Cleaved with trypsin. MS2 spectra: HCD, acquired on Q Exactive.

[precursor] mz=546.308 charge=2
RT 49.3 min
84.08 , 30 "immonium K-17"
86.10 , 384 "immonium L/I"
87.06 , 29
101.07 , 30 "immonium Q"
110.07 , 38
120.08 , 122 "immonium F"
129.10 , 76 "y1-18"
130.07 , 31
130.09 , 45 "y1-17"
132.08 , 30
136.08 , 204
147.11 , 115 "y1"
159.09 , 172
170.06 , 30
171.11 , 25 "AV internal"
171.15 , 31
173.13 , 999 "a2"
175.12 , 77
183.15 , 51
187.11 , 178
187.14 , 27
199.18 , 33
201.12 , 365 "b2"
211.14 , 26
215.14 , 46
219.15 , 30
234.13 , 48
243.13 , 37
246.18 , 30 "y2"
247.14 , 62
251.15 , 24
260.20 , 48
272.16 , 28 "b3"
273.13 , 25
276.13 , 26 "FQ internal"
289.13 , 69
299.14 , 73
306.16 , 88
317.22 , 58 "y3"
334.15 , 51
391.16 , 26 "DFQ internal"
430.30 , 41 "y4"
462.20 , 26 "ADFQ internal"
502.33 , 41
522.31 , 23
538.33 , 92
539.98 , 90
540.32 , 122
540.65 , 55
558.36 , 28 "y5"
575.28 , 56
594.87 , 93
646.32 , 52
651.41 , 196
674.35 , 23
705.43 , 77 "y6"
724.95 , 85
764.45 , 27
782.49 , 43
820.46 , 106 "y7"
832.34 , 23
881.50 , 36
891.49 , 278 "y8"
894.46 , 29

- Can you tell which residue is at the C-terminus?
  Lysine (K)

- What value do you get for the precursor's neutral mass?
  1090.601 Da [(m/z − 1.00728) × 2].

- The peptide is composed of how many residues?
  10 amino acid residues.

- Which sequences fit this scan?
  SLADFQLAVK
How sure: 99%

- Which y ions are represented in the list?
  y1, y2, y3, y4, y5, y6, y7 and y8.

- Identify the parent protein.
  PCI domain-containing protein (PSYICH_LOCUS15263, A0A9P0DBS7), residues 289 to 298.